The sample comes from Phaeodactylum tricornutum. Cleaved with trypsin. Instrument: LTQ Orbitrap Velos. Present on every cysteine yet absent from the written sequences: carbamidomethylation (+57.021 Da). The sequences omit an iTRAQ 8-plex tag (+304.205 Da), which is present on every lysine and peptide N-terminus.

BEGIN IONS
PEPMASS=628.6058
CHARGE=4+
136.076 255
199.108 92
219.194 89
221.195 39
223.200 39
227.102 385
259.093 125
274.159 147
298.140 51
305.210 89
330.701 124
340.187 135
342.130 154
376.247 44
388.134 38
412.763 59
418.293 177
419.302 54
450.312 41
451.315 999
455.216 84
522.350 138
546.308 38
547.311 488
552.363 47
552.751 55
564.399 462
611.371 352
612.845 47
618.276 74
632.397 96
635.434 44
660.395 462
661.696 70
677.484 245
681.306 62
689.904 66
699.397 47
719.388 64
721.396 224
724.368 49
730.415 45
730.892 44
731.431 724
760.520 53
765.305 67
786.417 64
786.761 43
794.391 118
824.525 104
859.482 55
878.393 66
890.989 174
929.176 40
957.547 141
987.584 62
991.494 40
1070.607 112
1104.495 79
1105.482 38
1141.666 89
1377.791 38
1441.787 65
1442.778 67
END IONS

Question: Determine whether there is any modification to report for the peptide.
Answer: Yes; oxidation on M14.

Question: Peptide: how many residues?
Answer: Its length is 17 residues.

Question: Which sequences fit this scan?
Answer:
#1 ANGLAPEIPEDLYM[+15.9949]LIK [0.99]

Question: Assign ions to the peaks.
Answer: imm. Y = 136.076, internal PE-CO = 199.108, internal PE = 227.102, internal APE = 298.140, tag ion = 305.210, internal PEI = 340.187, internal PED = 342.130, b1 = 376.247, y4++ = 412.763, y1 = 451.315, b3 = 547.311, y2 = 564.399, internal PEDLY = 618.276, a4 = 632.397, b4 = 660.395, y3 = 677.484, internal PEIPED = 681.306, y9++ = 721.396, b5 = 731.431, y4-CH4SO = 760.520, internal PEDLYM[+15.9949] = 765.305, y4 = 824.525, y12++ = 890.989, y5 = 987.584, b8 = 1070.607, y9-CH4SO = 1377.791, y9 = 1441.787, y9 iso1 = 1442.778